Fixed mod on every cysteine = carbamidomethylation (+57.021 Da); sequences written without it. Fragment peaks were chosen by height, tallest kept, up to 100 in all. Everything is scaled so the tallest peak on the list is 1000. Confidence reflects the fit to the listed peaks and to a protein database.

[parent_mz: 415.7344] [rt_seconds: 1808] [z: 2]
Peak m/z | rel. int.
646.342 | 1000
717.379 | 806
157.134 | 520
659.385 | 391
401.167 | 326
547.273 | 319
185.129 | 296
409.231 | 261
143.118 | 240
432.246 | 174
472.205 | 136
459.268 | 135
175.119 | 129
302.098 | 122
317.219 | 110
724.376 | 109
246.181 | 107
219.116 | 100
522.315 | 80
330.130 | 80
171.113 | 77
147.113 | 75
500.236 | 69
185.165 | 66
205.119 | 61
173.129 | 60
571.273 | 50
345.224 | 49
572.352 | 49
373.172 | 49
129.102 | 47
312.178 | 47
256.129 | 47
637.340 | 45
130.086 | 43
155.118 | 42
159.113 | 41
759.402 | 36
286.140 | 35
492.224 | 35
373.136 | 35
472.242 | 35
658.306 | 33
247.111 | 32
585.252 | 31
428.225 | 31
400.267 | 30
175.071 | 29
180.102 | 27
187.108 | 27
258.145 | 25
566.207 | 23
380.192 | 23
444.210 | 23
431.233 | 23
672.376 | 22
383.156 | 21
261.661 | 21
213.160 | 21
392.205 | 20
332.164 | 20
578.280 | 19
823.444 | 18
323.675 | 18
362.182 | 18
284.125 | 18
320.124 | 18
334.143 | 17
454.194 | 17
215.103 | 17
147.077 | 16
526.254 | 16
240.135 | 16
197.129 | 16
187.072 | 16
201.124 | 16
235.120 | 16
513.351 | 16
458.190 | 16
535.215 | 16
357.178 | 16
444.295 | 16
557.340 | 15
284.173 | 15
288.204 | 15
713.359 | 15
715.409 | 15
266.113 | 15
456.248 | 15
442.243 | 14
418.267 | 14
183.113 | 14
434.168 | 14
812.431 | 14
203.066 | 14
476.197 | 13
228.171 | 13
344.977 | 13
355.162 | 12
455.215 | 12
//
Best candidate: LAVDDAVK
Est. probability: 99%
Not ruled out: none close
Precursor mass error: -0.3 ppm
Bond coverage: 7 of 7
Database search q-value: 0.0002
Protein match: Methyl-accepting transducer domain-containing protein (cbdbA727, A0A916NZ72)
Residues: 481-488
Protein's organism: Dehalococcoides mccartyi
Residues whose order the peaks leave open: none
Labelled peaks: y1 at 147.113; y2 at 246.181; y3 at 317.219; y4 at 432.246; y5 at 547.273; y6 at 646.342; y6²⁺ at 323.675; y7 at 717.379; b2 at 185.129; y1-H2O at 129.102; y1-NH3 at 130.086; y2-H2O at 228.171; a2 at 157.134; int(AV-CO) at 143.118; int(AV) at 171.113; int(DA) at 187.072; int(VD-CO) at 187.108; int(VD) at 215.103; int(AVD) at 286.140; int(DDA) at 302.098; int(VDD) at 330.130; int(AVDD) at 401.167

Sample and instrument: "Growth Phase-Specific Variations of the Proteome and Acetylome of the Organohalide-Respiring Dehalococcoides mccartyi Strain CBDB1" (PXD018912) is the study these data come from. Sampled organism(s): Dehalococcoides mccartyi CBDB1. Sample details: strain: CBDB1; material: cells; medium: carbonate-buffered synthetic medium with acetate, hydrogen and 1,2,3-trichlorobenzene. Cleaved with trypsin.